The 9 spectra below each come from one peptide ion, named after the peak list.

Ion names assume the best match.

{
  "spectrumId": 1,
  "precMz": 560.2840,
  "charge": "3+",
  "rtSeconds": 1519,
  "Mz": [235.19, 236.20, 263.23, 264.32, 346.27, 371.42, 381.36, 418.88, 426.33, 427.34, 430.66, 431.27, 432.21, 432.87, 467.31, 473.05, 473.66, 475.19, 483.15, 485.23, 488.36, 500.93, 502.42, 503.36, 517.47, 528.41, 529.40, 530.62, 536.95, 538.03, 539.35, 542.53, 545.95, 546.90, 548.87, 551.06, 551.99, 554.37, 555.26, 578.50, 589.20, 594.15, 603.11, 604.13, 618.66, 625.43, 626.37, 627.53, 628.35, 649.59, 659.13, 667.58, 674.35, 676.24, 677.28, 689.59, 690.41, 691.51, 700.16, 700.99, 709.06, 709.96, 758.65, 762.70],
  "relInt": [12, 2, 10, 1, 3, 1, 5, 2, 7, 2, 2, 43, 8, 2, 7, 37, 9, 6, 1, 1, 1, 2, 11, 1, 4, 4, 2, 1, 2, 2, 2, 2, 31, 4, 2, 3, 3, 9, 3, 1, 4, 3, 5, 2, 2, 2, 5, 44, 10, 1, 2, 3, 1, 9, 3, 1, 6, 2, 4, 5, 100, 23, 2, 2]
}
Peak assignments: 346.27 [y3]; 475.19 [y4]; 676.24 [y6]; 517.47 [y7²⁺]; 545.95 [y8²⁺]; 627.53 [y9²⁺]; 709.06 [y10²⁺]; 473.05 [y10³⁺]; 758.65 [y11²⁺]; 263.23 [b2]; 426.33 [b3]; 589.20 [b4]; 502.42 [b6²⁺]; 667.58 [b9²⁺]; 235.19 [a2]; 554.37 [p-H2O³⁺]; 427.34 [b3 iso1]; 677.28 [y6 iso1]
First choice: YVYYGK(tmt)NSEGNR
Probability: 0.99
Alternatives: -
Chemical formula: C72[13C]4H112N19[15N]O23
Theoretical neutral mass: 1677.8314 Da
Order not shown by the fragments: N7-S8, G10-R12

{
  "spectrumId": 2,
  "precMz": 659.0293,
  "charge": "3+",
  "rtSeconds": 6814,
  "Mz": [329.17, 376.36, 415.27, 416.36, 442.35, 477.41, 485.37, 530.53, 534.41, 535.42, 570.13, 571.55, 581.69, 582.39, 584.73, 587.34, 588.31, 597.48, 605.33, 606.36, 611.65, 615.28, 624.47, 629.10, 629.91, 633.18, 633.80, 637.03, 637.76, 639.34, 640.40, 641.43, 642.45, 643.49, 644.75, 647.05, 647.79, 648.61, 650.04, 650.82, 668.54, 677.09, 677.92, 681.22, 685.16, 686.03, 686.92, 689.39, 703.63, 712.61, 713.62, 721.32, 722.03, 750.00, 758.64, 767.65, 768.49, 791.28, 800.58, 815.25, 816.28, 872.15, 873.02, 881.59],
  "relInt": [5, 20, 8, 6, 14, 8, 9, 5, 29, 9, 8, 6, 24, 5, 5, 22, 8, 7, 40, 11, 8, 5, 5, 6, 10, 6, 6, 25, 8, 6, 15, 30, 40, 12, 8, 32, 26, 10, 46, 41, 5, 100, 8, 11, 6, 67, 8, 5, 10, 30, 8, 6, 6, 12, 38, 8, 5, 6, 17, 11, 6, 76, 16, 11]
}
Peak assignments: 376.36 [y1]; 477.41 [y2]; 534.41 [y3]; 530.53 [y7²⁺]; 686.03 [y10²⁺]; 767.65 [y11²⁺]; 329.17 [b3]; 442.35 [b4]; 605.33 [b5]; 597.48 [b10²⁺]; 647.79 [b11²⁺]; 750.00 [b13²⁺]; 800.58 [b14²⁺]; 587.34 [b5-H2O]; 712.61 [b12-H2O²⁺]; 535.42 [y3 iso1]; 606.36 [b5 iso1]
First choice: TINLYPLTNYTFGTK(tmt)
Probability: 0.99
Alternatives: -
Chemical formula: C90[13C]4H144N19[15N]O26
Theoretical neutral mass: 1974.0665 Da
Order not shown by the fragments: T1-N3, P6-T8, N9-Y10

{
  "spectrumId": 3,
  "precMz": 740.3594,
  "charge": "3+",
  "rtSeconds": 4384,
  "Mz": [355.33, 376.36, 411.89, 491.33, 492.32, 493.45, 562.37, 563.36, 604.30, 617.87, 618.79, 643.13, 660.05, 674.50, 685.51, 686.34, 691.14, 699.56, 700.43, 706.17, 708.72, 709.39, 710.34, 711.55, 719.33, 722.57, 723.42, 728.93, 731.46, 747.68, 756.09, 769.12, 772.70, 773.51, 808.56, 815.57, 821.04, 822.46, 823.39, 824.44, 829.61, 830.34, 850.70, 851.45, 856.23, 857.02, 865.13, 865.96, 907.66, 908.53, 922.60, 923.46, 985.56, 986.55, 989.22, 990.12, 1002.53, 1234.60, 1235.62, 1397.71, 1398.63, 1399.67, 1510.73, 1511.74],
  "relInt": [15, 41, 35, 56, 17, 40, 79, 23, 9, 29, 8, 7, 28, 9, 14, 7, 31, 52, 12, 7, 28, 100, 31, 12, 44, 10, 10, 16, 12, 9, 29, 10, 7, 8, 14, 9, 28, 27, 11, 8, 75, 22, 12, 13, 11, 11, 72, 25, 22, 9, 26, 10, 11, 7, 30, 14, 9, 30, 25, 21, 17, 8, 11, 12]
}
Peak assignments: 376.36 [y1]; 491.33 [y2]; 562.37 [y3]; 709.39 [y4]; 355.33 [y4²⁺]; 822.46 [y5]; 411.89 [y5²⁺]; 985.56 [y6]; 493.45 [y6²⁺]; 769.12 [y11²⁺]; 850.70 [y12²⁺]; 907.66 [y13²⁺]; 989.22 [y14²⁺]; 1234.60 [b10]; 617.87 [b10²⁺]; 1397.71 [b11]; 699.56 [b11²⁺]; 1510.73 [b12]; 756.09 [b12²⁺]; 829.61 [b13²⁺]; 865.13 [b14²⁺]; 922.60 [b15²⁺]; 563.36 [y3 iso1]; 710.34 [y4 iso1]; 823.39 [y5 iso1]; 986.55 [y6 iso1]; 1235.62 [b10 iso1]; 1398.63 [b11 iso1]; 1511.74 [b12 iso1]
First choice: LEYNYNSHNVYIM(ox)ADK(tmt)
Probability: 0.99
Alternatives: -
Chemical formula: C96[13C]4H148N23[15N]O31S
Theoretical neutral mass: 2218.0568 Da
Order not shown by the fragments: L1-E2, N6-V10

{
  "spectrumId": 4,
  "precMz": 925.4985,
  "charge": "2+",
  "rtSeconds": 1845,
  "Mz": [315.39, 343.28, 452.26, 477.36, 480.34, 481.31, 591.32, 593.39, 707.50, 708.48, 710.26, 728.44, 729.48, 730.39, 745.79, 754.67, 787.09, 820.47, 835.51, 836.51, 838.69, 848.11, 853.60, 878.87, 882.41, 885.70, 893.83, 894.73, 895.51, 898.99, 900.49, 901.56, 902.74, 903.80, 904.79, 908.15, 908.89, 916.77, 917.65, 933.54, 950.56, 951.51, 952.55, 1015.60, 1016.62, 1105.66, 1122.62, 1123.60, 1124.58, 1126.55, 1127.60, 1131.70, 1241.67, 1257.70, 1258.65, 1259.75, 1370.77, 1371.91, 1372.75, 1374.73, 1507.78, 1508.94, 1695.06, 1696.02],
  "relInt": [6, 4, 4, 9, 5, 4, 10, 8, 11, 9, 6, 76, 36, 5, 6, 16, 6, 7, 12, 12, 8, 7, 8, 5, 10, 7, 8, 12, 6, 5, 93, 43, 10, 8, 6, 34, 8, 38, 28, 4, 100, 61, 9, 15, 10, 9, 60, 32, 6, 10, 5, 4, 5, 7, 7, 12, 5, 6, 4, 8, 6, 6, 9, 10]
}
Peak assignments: 477.36 [y2]; 591.32 [y3]; 728.44 [y4]; 900.49 [y6]; 1015.60 [y7]; 1257.70 [y9]; 1370.77 [y10]; 1507.78 [y11]; 754.67 [y11²⁺]; 343.28 [b1]; 480.34 [b2]; 593.39 [b3]; 707.50 [b4]; 835.51 [b5]; 950.56 [b6]; 1122.62 [b8]; 1259.75 [b9]; 882.41 [y6-H2O]; 1126.55 [y8-NH3]; 933.54 [b6-NH3]; 1105.66 [b8-NH3]; 1241.67 [b9-H2O]; 315.39 [a1]; 452.26 [a2]; 916.77 [p-H2O²⁺]; 729.48 [y4 iso1]; 901.56 [y6 iso1]; 951.51 [b6 iso1]; 1016.62 [y7 iso1]; 1123.60 [b8 iso1]; 1127.60 [y8-NH3 iso1]; 1508.94 [y11 iso1]
First choice: (tmt)-LHLNQN(deam)GDHNTK(tmt)
Probability: 0.99
Alternatives: -
Chemical formula: C73[13C]8H130N22[15N]2O25
Theoretical neutral mass: 1848.9848 Da
Order not shown by the fragments: G7-D8, T11-K12

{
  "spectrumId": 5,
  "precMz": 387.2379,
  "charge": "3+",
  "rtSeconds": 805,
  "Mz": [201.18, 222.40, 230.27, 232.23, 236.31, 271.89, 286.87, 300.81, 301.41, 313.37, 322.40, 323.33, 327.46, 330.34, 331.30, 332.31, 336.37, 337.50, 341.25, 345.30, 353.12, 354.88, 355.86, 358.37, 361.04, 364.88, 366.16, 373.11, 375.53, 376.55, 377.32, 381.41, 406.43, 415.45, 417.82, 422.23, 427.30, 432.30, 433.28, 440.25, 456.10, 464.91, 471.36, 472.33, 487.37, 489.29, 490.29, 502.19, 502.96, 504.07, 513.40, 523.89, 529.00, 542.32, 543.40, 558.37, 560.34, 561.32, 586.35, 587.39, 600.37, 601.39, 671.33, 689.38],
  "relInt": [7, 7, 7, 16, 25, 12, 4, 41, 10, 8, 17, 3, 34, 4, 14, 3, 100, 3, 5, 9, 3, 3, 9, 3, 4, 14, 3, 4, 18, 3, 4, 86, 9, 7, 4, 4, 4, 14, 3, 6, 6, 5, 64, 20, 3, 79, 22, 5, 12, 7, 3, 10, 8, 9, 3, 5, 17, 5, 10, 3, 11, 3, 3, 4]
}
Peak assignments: 232.23 [y2]; 331.30 [y3]; 432.30 [y4]; 489.29 [y5]; 560.34 [y6]; 689.38 [y7]; 345.30 [y7²⁺]; 523.89 [y8²⁺]; 471.36 [b2]; 600.37 [b3]; 300.81 [b3²⁺]; 336.37 [b4²⁺]; 364.88 [b5²⁺]; 542.32 [y6-H2O]; 327.46 [b4-H2O²⁺]; 355.86 [b5-H2O²⁺]; 406.43 [b6-H2O²⁺]; 236.31 [b2²⁺ or y5-H2O²⁺]; 381.41 [p-H2O³⁺]; 433.28 [y4 iso1]; 472.33 [b2 iso1]; 490.29 [y5 iso1]; 543.40 [y6-H2O iso1]; 561.32 [y6 iso1]; 601.39 [b3 iso1]
First choice: LK(tmt)EAGTVGR
Probability: 0.99
Alternatives: -
Chemical formula: C47[13C]4H91N14[15N]O15
Theoretical neutral mass: 1158.6924 Da
Order not shown by the fragments: G8-R9

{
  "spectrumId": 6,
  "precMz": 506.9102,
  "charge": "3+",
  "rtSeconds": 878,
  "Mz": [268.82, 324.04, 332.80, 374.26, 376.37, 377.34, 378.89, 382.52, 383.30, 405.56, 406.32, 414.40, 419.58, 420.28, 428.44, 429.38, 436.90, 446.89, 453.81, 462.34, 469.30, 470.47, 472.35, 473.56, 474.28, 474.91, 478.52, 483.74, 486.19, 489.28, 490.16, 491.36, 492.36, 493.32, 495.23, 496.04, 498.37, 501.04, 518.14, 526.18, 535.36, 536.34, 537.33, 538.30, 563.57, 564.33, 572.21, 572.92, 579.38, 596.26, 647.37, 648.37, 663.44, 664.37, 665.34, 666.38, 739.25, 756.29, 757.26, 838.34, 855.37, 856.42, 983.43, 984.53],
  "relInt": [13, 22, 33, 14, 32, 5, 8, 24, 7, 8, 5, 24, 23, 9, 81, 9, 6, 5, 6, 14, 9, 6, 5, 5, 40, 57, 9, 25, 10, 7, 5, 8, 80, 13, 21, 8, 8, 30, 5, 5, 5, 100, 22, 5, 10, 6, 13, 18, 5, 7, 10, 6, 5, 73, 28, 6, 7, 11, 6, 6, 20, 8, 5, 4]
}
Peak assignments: 376.37 [y1]; 536.34 [y2]; 268.82 [y2²⁺]; 664.37 [y3]; 332.80 [y3²⁺]; 382.52 [y4²⁺]; 462.34 [y5²⁺]; 596.26 [b5]; 756.29 [b6]; 378.89 [b6²⁺]; 855.37 [b7]; 428.44 [b7²⁺]; 983.43 [b8]; 492.36 [b8²⁺]; 572.21 [b9²⁺]; 647.37 [y3-NH3]; 739.25 [b6-NH3]; 838.34 [b7-NH3]; 501.04 [p-H2O³⁺]; 377.34 [y1 iso1]; 537.33 [y2 iso1]; 648.37 [y3-NH3 iso1]; 665.34 [y3 iso1]; 757.26 [b6 iso1]; 856.42 [b7 iso1]
First choice: QHAMQC(cam)VQC(cam)K(tmt)
Probability: 0.99
Alternatives: -
Chemical formula: C58[13C]4H104N19[15N]O18S3
Theoretical neutral mass: 1517.7104 Da
Order not shown by the fragments: Q1-Q5

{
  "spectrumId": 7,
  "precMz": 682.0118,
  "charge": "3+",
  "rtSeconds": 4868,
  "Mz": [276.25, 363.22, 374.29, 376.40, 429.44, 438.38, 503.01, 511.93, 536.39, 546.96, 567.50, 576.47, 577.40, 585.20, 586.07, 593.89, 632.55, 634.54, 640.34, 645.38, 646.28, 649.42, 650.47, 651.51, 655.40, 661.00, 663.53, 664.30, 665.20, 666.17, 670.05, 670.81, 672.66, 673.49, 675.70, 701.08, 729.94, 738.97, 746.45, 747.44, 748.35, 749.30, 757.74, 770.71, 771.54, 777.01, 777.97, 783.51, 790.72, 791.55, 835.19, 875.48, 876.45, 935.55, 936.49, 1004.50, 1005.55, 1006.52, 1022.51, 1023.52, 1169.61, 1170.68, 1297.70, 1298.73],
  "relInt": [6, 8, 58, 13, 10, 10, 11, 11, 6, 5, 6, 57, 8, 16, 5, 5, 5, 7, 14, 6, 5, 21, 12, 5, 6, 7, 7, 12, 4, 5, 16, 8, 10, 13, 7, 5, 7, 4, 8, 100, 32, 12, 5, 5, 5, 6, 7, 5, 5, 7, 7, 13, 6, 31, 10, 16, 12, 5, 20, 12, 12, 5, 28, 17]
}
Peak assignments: 376.40 [y1]; 536.39 [y2]; 747.44 [y4]; 374.29 [y4²⁺]; 875.48 [y5]; 438.38 [y5²⁺]; 634.54 [b3]; 935.55 [b6]; 1169.61 [b8]; 585.20 [b8²⁺]; 1297.70 [b9]; 649.42 [b9²⁺]; 1004.50 [b7-H2O]; 576.47 [b8-H2O²⁺]; 503.01 [b7-H2O²⁺ or y6-H2O²⁺]; 511.93 [y6²⁺ or b7²⁺]; 1022.51 [b7 or y6]; 748.35 [y4 iso1]; 876.45 [y5 iso1]; 936.49 [b6 iso1]; 1005.55 [b7-H2O iso1]; 1170.68 [b8 iso1]; 1298.73 [b9 iso1]
First choice: (tmt)-IYQN(deam)GESFQPNC(cam)K(tmt)
Probability: 0.95
Alternatives: -
Chemical formula: C84[13C]8H140N20[15N]2O28S
Theoretical neutral mass: 2043.0137 Da
Order not shown by the fragments: I1-Q3, N4-E6, S7-F8, P10-N11

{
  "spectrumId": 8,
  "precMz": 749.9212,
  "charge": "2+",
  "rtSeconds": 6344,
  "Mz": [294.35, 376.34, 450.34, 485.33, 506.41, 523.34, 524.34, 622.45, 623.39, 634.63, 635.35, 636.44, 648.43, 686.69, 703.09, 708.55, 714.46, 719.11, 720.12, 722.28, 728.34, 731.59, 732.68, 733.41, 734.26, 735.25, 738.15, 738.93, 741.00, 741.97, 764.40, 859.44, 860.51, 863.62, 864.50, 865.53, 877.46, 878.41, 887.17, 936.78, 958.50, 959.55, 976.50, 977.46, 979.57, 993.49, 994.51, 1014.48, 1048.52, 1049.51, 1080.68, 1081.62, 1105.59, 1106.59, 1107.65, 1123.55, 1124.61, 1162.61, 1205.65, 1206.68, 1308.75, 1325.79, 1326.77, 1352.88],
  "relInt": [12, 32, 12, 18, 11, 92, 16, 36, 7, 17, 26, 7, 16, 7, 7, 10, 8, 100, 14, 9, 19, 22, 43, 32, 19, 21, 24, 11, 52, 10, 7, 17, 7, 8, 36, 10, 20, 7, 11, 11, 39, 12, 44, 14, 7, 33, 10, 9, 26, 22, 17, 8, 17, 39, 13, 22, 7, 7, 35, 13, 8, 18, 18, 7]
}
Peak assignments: 376.34 [y1]; 523.34 [y2]; 622.45 [y3]; 864.50 [y5]; 979.57 [y6]; 1080.68 [y7]; 635.35 [b6]; 764.40 [b7]; 877.46 [b8]; 976.50 [b9]; 1123.55 [b10]; 1162.61 [y8-NH3]; 859.44 [b8-H2O]; 958.50 [b9-H2O]; 1105.59 [b10-H2O]; 741.00 [p-H2O²⁺]; 524.34 [y2 iso1]; 623.39 [y3 iso1]; 636.44 [b6 iso1]; 860.51 [b8-H2O iso1]; 865.53 [y5 iso1]; 878.41 [b8 iso1]; 959.55 [b9-H2O iso1]; 977.46 [b9 iso1]; 1081.62 [y7 iso1]; 1124.61 [b10 iso1]
First choice: TFAVTDELVFK(tmt)
Probability: 0.99
Alternatives: -
Chemical formula: C68[13C]4H112N13[15N]O20
Theoretical neutral mass: 1497.8282 Da
Order not shown by the fragments: T1-V4

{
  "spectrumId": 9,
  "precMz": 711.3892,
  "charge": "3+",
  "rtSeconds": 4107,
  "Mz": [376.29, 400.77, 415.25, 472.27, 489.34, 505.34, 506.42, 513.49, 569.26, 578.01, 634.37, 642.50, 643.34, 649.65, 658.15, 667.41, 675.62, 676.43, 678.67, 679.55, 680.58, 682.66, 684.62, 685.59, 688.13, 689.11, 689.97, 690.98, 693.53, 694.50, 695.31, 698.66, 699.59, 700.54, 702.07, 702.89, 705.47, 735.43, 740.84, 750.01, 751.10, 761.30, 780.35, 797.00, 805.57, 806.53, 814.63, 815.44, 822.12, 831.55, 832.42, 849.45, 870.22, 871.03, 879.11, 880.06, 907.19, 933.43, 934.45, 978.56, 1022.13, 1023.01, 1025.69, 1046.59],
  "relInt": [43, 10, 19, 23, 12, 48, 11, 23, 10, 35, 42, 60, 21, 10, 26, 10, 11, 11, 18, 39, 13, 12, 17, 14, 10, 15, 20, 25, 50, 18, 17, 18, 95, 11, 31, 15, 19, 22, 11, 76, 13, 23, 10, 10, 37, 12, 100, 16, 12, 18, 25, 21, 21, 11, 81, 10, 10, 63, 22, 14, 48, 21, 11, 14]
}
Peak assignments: 376.29 [y1]; 505.34 [y2]; 634.37 [y3]; 735.43 [y4]; 849.45 [y5]; 978.56 [y6]; 667.41 [y9²⁺]; 472.27 [b2]; 1025.69 [b7]; 513.49 [b7²⁺]; 578.01 [b8²⁺]; 642.50 [b9²⁺]; 699.59 [b10²⁺]; 750.01 [b11²⁺]; 814.63 [b12²⁺]; 879.11 [b13²⁺]; 832.42 [y5-NH3]; 805.57 [b12-H2O²⁺]; 705.47 [p-H2O³⁺]; 506.42 [y2 iso1]
First choice: NK(tmt)PTELLEENTEEK(tmt)
Probability: 0.98
Alternatives: -
Chemical formula: C86[13C]8H156N20[15N]2O33
Theoretical neutral mass: 2131.1414 Da
Order not shown by the fragments: N1-K2, P3-E5

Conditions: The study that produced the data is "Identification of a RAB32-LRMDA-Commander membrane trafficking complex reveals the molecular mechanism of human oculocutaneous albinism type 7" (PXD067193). The specimen is from Homo sapiens. The study identifies LRMDA as a Commander (Retriever) binding protein that links Commander to RAB32, and tests its role in melanosome biogenesis and oculocutaneous albinism type 7. GFP-trap interactomes of GFP-LRMDA (wild type and point mutants) versus GFP in RPE1-hTERT cells, and of GFP-VPS26C in MNT1 melanocytes, were quantified with TMT multiplexed proteomics. Proteolysis was carried out with trypsin. Frag. method: CID. MS2 resolution: low (0.5 m/z tolerance).